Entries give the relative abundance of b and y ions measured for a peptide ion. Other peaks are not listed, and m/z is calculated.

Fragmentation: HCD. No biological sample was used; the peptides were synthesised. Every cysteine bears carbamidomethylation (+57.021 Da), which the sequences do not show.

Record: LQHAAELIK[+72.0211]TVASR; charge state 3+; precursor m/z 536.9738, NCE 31
1. 175.119 Th, 178 "y1"
2. 216.632 Th, 16 "y4 2+"
3. 242.150 Th, 25 "b2"
4. 261.145 Th, 44 "b5 2+"
5. 262.151 Th, 153 "y2"
6. 267.156 Th, 9 "y5 2+"
7. 325.666 Th, 4 "b6 2+"
8. 333.188 Th, 339 "y3"
9. 367.214 Th, 119 "y6 2+"
10. 379.209 Th, 96 "b3"
11. 382.208 Th, 21 "b7 2+"
12. 423.756 Th, 71 "y7 2+"
13. 432.257 Th, 356 "y4"
14. 450.246 Th, 144 "b4"
15. 521.283 Th, 85 "b5"
16. 533.304 Th, 1000 "y5"
17. 538.809 Th, 5 "b9 2+"
18. 544.819 Th, 3 "y9 2+"
19. 589.332 Th, 17 "b10 2+"
20. 650.326 Th, 387 "b6"
21. 733.420 Th, 641 "y6"
22. 763.410 Th, 577 "b7"
23. 846.504 Th, 93 "y7"
24. 876.494 Th, 267 "b8"
25. 959.588 Th, 8 "y8"
26. 1076.610 Th, 13 "b9"
27. 1159.668 Th, 24 "y10"
28. 1177.658 Th, 5 "b10"

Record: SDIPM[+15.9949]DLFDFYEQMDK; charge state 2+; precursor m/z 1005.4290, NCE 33
1. 147.113 Th, 825 "y1"
2. 262.140 Th, 316 "y2"
3. 316.150 Th, 495 "b3"
4. 393.180 Th, 424 "y3"
5. 521.239 Th, 492 "y4"
6. 650.281 Th, 292 "y5"
7. 813.345 Th, 449 "y6"
8. 847.857 Th, 485 "y13 2+"
9. 960.413 Th, 869 "y7"
10. 1075.440 Th, 1000 "y8"
11. 1222.509 Th, 909 "y9"
12. 1335.593 Th, 500 "y10"
13. 1450.620 Th, 535 "y11"

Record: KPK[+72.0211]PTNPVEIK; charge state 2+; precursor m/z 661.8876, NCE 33
1. 147.113 Th, 1000 "y1"
2. 226.155 Th, 239 "b2"
3. 260.197 Th, 634 "y2"
4. 389.239 Th, 105 "y3"
5. 418.237 Th, 192 "b7 2+"
6. 426.271 Th, 374 "b3"
7. 585.361 Th, 157 "y5"
8. 597.840 Th, 530 "y10 2+"
9. 738.414 Th, 766 "b6"
10. 897.504 Th, 903 "y8"
11. 934.536 Th, 353 "b8"
12. 1063.578 Th, 724 "b9"
13. 1097.620 Th, 121 "y9"
14. 1176.662 Th, 228 "b10"
15. 1194.673 Th, 160 "y10"

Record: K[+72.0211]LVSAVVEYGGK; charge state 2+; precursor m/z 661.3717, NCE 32
1. 147.113 Th, 516 "y1"
2. 204.134 Th, 56 "y2"
3. 261.156 Th, 137 "y3"
4. 314.207 Th, 695 "b2"
5. 385.245 Th, 4 "b7 2+"
6. 413.276 Th, 447 "b3"
7. 424.219 Th, 545 "y4"
8. 455.237 Th, 12 "y9 2+"
9. 553.262 Th, 205 "y5"
10. 652.330 Th, 227 "y6"
11. 670.413 Th, 12 "b6"
12. 751.398 Th, 131 "y7"
13. 769.482 Th, 20 "b7"
14. 822.436 Th, 161 "y8"
15. 909.468 Th, 737 "y9"
16. 1008.536 Th, 1000 "y10"
17. 1121.620 Th, 157 "y11"

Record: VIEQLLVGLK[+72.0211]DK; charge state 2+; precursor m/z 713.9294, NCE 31
1. 147.113 Th, 381 "y1"
2. 213.160 Th, 445 "b2"
3. 262.140 Th, 194 "y2"
4. 342.202 Th, 76 "b3"
5. 462.256 Th, 284 "y3"
6. 470.261 Th, 322 "b4"
7. 575.340 Th, 66 "y4"
8. 583.345 Th, 153 "b5"
9. 632.361 Th, 1000 "y5"
10. 696.429 Th, 68 "b6"
11. 731.430 Th, 480 "y6"
12. 844.514 Th, 520 "y7"
13. 957.598 Th, 182 "y8"
14. 1085.656 Th, 169 "y9"
15. 1214.699 Th, 275 "y10"
16. 1327.783 Th, 8 "y11"

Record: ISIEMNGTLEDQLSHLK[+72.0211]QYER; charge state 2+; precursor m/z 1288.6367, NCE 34
1. 175.119 Th, 525 "y1"
2. 201.123 Th, 550 "b2"
3. 304.162 Th, 102 "y2"
4. 314.207 Th, 567 "b3"
5. 443.250 Th, 439 "b4"
6. 467.225 Th, 283 "y3"
7. 595.283 Th, 327 "y4"
8. 795.400 Th, 708 "y5"
9. 908.484 Th, 453 "y6"
10. 944.974 Th, 110 "y15 2+"
11. 1045.542 Th, 698 "y7"
12. 1067.515 Th, 150 "y17 2+"
13. 1132.575 Th, 1000 "y8"
14. 1188.579 Th, 95 "y19 2+"
15. 1245.659 Th, 359 "y9"
16. 1373.717 Th, 690 "y10"
17. 1488.744 Th, 549 "y11"
18. 1617.787 Th, 406 "y12"
19. 1730.871 Th, 343 "y13"
20. 1831.918 Th, 146 "y14"
21. 1888.940 Th, 254 "y15"

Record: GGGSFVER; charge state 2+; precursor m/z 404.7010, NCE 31
1. 115.050 Th, 499 "b2"
2. 172.072 Th, 239 "b3"
3. 175.119 Th, 781 "y1"
4. 259.104 Th, 210 "b4"
5. 275.653 Th, 161 "y4 2+"
6. 304.162 Th, 381 "y2"
7. 319.169 Th, 63 "y5 2+"
8. 376.190 Th, 6 "y7 2+"
9. 403.230 Th, 1000 "y3"
10. 406.172 Th, 27 "b5"
11. 550.298 Th, 940 "y4"
12. 637.330 Th, 315 "y5"
13. 694.352 Th, 428 "y6"
14. 751.373 Th, 19 "y7"

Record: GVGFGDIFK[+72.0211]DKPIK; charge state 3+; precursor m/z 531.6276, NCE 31
1. 147.113 Th, 953 "y1"
2. 157.097 Th, 1000 "b2"
3. 179.128 Th, 10 "y3 2+"
4. 214.119 Th, 309 "b3"
5. 243.176 Th, 18 "y4 2+"
6. 260.197 Th, 63 "y2"
7. 357.250 Th, 266 "y3"
8. 400.747 Th, 22 "y6 2+"
9. 485.345 Th, 210 "y4"
10. 530.824 Th, 350 "y8 2+"
11. 588.337 Th, 79 "y9 2+"
12. 600.372 Th, 258 "y5"
13. 616.848 Th, 371 "y10 2+"
14. 646.320 Th, 30 "b7"
15. 690.382 Th, 224 "y11 2+"
16. 718.893 Th, 644 "y12 2+"
17. 723.885 Th, 16 "b13 2+"
18. 793.388 Th, 55 "b8"
19. 800.488 Th, 413 "y6"
20. 947.556 Th, 439 "y7"
21. 1060.640 Th, 56 "y8"
22. 1175.667 Th, 42 "y9"
23. 1232.688 Th, 105 "y10"
24. 1379.757 Th, 13 "y11"

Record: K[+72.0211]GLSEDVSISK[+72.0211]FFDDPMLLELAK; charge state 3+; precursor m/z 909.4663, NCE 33
1. 147.113 Th, 1000 "y1"
2. 218.150 Th, 242 "y2"
3. 258.145 Th, 313 "b2"
4. 371.229 Th, 298 "b3"
5. 458.261 Th, 135 "b4"
6. 460.277 Th, 190 "y4"
7. 573.361 Th, 188 "y5"
8. 587.304 Th, 219 "b5"
9. 702.330 Th, 953 "b6"
10. 801.399 Th, 147 "b7"
11. 863.442 Th, 179 "y14 2+"
12. 888.431 Th, 247 "b8"
13. 914.538 Th, 512 "y8"
14. 1070.548 Th, 246 "y18 2+"
15. 1144.592 Th, 449 "y10"
16. 1263.638 Th, 240 "y22 2+"
17. 1291.660 Th, 408 "y11"
18. 1438.729 Th, 255 "y12"

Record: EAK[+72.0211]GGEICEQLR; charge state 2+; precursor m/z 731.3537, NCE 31
1. 175.119 Th, 1000 "y1"
2. 201.087 Th, 33 "b2"
3. 288.203 Th, 157 "y2"
4. 401.203 Th, 464 "b3"
5. 416.262 Th, 200 "y3"
6. 458.225 Th, 213 "b4"
7. 523.727 Th, 13 "b9 2+"
8. 545.304 Th, 168 "y4"
9. 644.289 Th, 37 "b6"
10. 1004.483 Th, 131 "y8"
11. 1061.504 Th, 287 "y9"
12. 1174.505 Th, 7 "b10"

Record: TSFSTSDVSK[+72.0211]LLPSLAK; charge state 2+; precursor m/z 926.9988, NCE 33
1. 147.113 Th, 112 "y1"
2. 189.087 Th, 116 "b2"
3. 218.150 Th, 124 "y2"
4. 331.234 Th, 58 "y3"
5. 336.155 Th, 39 "b3"
6. 418.266 Th, 65 "y4"
7. 423.187 Th, 61 "b4"
8. 515.319 Th, 1000 "y5"
9. 628.403 Th, 226 "y6"
10. 726.294 Th, 30 "b7"
11. 741.487 Th, 127 "y7"
12. 941.603 Th, 55 "y8"
13. 1028.635 Th, 214 "y9"
14. 1127.703 Th, 71 "y10"
15. 1242.730 Th, 69 "y11"
16. 1329.762 Th, 110 "y12"
17. 1430.810 Th, 62 "y13"
18. 1517.842 Th, 71 "y14"